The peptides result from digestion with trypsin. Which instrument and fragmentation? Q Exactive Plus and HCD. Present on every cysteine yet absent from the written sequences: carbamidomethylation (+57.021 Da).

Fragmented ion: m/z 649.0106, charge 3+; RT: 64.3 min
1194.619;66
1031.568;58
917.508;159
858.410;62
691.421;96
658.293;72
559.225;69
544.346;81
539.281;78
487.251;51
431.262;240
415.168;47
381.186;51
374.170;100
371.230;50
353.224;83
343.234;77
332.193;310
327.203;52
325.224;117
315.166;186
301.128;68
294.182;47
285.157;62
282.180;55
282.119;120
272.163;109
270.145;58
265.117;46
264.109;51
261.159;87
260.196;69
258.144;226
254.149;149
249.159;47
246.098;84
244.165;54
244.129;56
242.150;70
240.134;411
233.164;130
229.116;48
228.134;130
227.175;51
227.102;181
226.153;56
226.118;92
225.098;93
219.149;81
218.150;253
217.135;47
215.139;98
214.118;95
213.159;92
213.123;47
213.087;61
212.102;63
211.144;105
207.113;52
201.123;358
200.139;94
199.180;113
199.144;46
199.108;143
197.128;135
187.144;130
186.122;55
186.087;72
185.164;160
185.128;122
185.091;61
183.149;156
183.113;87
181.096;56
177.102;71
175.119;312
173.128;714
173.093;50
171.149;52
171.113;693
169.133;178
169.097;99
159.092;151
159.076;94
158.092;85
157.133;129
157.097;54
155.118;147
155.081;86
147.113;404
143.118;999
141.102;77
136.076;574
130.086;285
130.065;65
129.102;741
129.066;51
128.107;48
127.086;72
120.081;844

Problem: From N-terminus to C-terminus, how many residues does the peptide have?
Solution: Residues: 18.

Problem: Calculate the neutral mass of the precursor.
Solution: First m/z − 1.00728, then × 3: 1944.010 Da.

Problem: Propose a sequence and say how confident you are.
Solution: VASIVGSHYNPEFIVNAK
Match probability: 0.99

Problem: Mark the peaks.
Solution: 120.081 [immonium F]; 129.102 [y1-H2O]; 130.086 [y1-NH3]; 136.076 [immonium Y]; 143.118 [a2]; 147.113 [y1]; 157.097 [int(VG)]; 158.092 [int(NA-CO)]; 159.076 [int(AS)]; 171.113 [b2]; 185.164 [int(IV-CO)]; 186.087 [int(NA)]; 186.122 [int(VN-CO)]; 199.108 [int(PE-CO)]; 200.139 [y2-H2O]; 201.123 [y2-NH3]; 212.102 [int(NP)]; 213.159 [int(IV)]; 214.118 [int(VN)]; 218.150 [y2]; 225.098 [int(SH)]; 226.118 [int(VGS-H2O)]; 227.102 [int(PE)]; 233.164 [int(FI-CO)]; 240.134 [b3-H2O]; 244.129 [int(VGS)]; 258.144 [b3]; 261.159 [int(FI)]; 264.109 [int(GSH-H2O)]; 282.119 [int(GSH)]; 285.157 [int(VNA)]; 301.128 [int(HY)]; 315.166 [y3-NH3]; 327.203 [int(IVN)]; 332.193 [y3]; 343.234 [a4]; 371.230 [b4]; 374.170 [int(PEF)]; 381.186 [int(VGSH)]; 431.262 [y4]; 487.251 [int(PEFI)]; 544.346 [y5]; 917.508 [y8]; 1194.619 [y10]

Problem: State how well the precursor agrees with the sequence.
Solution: The m/z should be 649.0108 in theory, so the error is -0.3 ppm.

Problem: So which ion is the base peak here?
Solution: m/z 143.118 is a2: the first 2 residues (VA), charge 1+, minus CO.